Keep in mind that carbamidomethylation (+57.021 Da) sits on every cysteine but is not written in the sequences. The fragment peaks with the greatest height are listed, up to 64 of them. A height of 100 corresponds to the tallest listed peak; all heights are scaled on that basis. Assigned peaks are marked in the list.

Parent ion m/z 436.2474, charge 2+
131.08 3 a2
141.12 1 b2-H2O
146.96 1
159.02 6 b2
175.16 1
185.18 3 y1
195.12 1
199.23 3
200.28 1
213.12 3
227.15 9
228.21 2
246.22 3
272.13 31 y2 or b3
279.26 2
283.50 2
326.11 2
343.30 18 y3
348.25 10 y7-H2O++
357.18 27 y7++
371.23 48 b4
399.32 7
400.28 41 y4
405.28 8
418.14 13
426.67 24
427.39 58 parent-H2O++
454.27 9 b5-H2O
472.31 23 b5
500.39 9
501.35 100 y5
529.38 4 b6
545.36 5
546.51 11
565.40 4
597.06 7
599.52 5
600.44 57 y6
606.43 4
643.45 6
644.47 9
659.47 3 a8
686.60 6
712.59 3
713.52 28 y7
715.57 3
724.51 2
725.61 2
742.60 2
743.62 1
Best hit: SALVTGASR[Label:13C(6)15N(4)], probability 99%
Monoisotopic mass: 870.4798 Da | Error: +0.5 ppm | Explained intensity: 74% | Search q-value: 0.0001 | Protein: 3-oxoacyl-[acyl-carrier-protein] reductase FabG (fabG, P0A0H9) | Taxon: Staphylococcus aureus | Observed mass: 870.480 Da | Residues the ladder does not order: S1-A2, A7-S8

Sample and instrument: The origin of the sample is Staphylococcus aureus subsp. aureus str. Newman. Sample conditions: strain: Newman; material: cells; medium: chemically defined medium without methionine; treatment: methionine addition after methionine deprivation; dose: 10 mM methionine. For digestion, trypsin was used. Low-resolution MS/MS; allow 0.5 m/z on fragment masses.